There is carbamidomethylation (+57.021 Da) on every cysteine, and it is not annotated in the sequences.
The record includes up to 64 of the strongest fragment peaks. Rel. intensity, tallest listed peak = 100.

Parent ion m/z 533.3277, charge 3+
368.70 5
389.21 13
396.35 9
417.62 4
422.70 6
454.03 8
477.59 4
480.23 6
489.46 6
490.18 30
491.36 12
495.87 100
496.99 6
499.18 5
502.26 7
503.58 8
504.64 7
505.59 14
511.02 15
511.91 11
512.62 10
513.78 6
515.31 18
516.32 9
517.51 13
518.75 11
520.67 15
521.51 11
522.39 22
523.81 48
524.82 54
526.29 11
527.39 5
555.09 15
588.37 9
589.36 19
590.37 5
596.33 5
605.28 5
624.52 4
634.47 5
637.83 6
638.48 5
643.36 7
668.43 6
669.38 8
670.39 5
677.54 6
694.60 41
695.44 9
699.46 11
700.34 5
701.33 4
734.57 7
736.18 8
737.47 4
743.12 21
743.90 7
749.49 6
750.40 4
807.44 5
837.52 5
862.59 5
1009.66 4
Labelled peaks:
368.70  y7(2+)
389.21  y4
490.18  y5
491.36  y5 M+1
495.87  y14(3+)
505.59  b9(2+)
515.31  y10-H2O(2+)
555.09  b10(2+)
588.37  y11(2+)
589.36  y6
590.37  y6 M+1
637.83  y12(2+)
694.60  y13(2+)
743.12  y14(2+)
837.52  y8
862.59  b8
1009.66  b9
Top candidate: LPLVKPITFVTGNAK - 0.99
Mods: none
Chemical formula: C76H128N18O19
Bond coverage: 9 of 14
From protein: Inosine triphosphate pyrophosphatase (KP509_23G012900, A0A8T2S053)
Residues: 6-20
Species: Ceratopteris richardii
Stretches of unproven order: K5-I7, G12-K15

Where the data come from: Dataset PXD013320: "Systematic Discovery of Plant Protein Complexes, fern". The sample originates from Ceratopteris richardii. Recorded for this sample: run type: fraction series; material: frond extract; extract: native extract, size exclusion chromatography. The proteins had been digested by trypsin. The data come from Orbitrap Fusion. MS2 resolution: low (0.5 m/z tolerance).